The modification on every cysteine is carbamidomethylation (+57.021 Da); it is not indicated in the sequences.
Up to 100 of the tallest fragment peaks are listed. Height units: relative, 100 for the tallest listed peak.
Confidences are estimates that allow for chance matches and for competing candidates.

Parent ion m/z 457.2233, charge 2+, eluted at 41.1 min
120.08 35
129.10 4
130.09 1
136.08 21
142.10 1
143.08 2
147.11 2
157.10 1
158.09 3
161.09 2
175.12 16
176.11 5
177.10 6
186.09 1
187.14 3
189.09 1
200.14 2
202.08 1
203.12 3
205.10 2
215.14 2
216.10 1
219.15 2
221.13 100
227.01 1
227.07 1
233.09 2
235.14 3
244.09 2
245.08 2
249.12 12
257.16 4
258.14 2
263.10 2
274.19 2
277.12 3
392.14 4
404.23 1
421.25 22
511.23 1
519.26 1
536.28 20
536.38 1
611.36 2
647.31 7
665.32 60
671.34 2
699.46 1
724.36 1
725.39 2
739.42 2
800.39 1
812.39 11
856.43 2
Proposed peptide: TFEDFVR [99%]
Elemental formula: C42H60N10O13
Calculated mass: 912.4341 Da
Error: -2.3 ppm
Intensity explained: 77%
Organism: Homo sapiens
Neutral mass: 912.432 Da
Residues the ladder does not order: none
Ions assigned: 175.12 y1 | 274.19 y2 | 421.25 y3 | 536.28 y4 | 665.32 y5 | 812.39 y6 | 249.12 b2 | 158.09 y1-NH3 | 257.16 y2-NH3 | 404.23 y3-NH3 | 519.26 y4-NH3 | 647.31 y5-H2O | 221.13 a2 | 227.07 ED-H2O internal | 245.08 ED internal | 263.10 DF internal | 277.12 FE internal | 392.14 FED internal | 120.08 immonium F

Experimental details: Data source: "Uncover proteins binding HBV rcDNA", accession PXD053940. The sample under study is from Homo sapiens. Sample conditions: strain: HepG2-NTCP-K7; material: cell extract; time: 5 min; extract: streptavidin bead pull-down, urea elution. The peptides come from proteins digested with trypsin. The mass spectrometer used was Orbitrap Exploris 480, with HCD as the fragmentation method.